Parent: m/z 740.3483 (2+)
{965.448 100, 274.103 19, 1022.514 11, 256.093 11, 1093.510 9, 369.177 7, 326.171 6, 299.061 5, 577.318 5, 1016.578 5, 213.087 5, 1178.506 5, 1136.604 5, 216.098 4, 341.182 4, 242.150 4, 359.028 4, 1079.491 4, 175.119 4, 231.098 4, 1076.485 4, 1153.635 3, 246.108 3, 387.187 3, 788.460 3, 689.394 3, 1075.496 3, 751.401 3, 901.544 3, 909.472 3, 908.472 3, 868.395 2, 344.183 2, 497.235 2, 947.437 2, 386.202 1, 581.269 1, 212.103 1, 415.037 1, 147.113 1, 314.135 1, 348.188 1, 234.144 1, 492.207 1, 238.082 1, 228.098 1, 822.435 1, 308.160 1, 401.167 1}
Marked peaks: y1 +R (175.119) | y7 (868.395) | y8 +P (965.448) | y9 +Q (1093.510) | b3 +DGT (274.103) | b4 +L (387.187) | y8-H2O (947.437) | y9-H2O (1075.496) | y9-NH3 (1076.485) | b3-H2O (256.093) | b4-H2O (369.177) | b5-H2O (497.235) | a3 (246.108) | int(GSA) (216.098) | int(LQ) (242.150)
Hits:
1. DGTLQPGSAYWER - highly likely
Modifications: none
Elemental formula: C65H94N18O22
Calculated mass: 1478.6790 Da
Precursor error: +2.1 ppm
Bond coverage: 5 of 12
From protein: Immunoglobulin superfamily member 3 (Igsf3, Q6ZQA6)
Position in protein: 466-478
Order taken from the database: D1-T3, G7-E12

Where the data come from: Sample species: Mus musculus. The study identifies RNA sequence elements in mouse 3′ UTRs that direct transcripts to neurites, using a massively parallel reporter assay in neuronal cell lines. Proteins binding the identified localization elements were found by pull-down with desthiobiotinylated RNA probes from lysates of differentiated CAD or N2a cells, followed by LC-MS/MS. Conditions of this sample: material: RNA pull-down eluate from differentiated neuronal cell lysate; extract: desthiobiotinylated RNA affinity purification. Digestion was done with trypsin. Acquisition was done on Q Exactive HF. These are deconvoluted peaks, so an ion of higher charge, the precursor included, can appear at its 1+ m/z.